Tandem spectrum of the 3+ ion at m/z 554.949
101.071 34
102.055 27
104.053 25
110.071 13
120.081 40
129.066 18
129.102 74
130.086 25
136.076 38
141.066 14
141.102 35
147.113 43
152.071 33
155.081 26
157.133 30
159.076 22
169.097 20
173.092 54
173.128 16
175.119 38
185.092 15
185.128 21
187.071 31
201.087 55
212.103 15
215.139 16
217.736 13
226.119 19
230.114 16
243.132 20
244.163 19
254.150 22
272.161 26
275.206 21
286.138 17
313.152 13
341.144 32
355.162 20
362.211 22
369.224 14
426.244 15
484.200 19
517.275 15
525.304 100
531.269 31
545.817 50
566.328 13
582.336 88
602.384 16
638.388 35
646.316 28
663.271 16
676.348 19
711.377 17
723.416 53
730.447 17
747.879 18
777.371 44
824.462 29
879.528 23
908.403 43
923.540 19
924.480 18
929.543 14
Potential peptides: unknown
Neutral mass: 1661.825 Da

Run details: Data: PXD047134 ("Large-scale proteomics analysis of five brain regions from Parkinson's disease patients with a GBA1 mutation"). Organism of origin: Homo sapiens. Experimental condition: material: brain tissue; clinical group: control. The enzyme used for digestion was trypsin. The fragmentation method was HCD, and the measurements were made on Q Exactive HF.